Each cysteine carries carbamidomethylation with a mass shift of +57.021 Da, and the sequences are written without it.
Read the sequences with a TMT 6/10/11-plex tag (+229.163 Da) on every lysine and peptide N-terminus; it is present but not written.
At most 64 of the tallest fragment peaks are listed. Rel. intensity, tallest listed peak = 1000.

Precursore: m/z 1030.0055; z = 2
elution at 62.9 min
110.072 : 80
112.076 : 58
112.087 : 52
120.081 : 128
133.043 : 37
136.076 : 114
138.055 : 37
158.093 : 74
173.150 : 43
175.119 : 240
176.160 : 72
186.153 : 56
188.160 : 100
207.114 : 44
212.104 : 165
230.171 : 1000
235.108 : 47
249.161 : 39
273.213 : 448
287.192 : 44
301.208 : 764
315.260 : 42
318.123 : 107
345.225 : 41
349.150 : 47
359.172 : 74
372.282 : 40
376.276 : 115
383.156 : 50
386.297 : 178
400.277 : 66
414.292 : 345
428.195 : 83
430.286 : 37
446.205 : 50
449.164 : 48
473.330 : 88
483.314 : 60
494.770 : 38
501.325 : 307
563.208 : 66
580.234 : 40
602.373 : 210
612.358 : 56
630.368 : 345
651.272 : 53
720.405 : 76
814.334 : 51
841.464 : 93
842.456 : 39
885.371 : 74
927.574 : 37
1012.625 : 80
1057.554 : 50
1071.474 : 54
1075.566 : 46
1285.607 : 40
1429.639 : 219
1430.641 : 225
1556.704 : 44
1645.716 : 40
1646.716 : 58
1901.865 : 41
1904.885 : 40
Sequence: AISEPNFSVAYANMCR 99%
Modifications: only the fixed ones
Monoisotopic mass: 2057.9866 Da
Error: +4.8 ppm
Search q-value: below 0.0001
Taxon: Mus musculus
Precursor neutral mass: 2057.996 Da
Peak annotations: imm. R-NH3 (112.087), imm. F (120.081), imm. C(cam) (133.043), imm. Y (136.076), y(1)-NH3 (158.093), y(1) (175.119), int. FS-CO (207.114), int. PN (212.104), whole tag (230.171), int. FS (235.108), a(1) (273.213), b(1) (301.208), y(2)-NH3 (318.123), int. NFS (349.150), int. PNF (359.172), a(2) (386.297), b(2) (414.292), int. PNFS (446.205), y(3)-NH3 (449.164), a(3) (473.330), b(3)-H2O (483.314), b(3) (501.325), y(4)-NH3 (563.208), y(4) (580.234), a(4) (602.373), b(4)-H2O (612.358), b(4) (630.368), y(5) (651.272), y(6) (814.334), b(6) (841.464), y(7) (885.371), b(8)-H2O (1057.554), y(9) (1071.474), b(8) (1075.566), y(12) (1429.639), y(12) iso1 (1430.641), y(14) (1645.716), y(14) iso1 (1646.716)

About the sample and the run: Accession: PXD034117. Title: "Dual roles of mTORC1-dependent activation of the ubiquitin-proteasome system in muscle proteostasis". Sample origin: Mus musculus. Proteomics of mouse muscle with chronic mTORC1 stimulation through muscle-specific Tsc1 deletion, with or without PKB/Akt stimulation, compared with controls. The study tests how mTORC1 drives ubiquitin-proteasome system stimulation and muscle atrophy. Sample conditions: material: skeletal muscle. The protein sample was treated with trypsin for digestion. These spectra were measured on Q Exactive HF.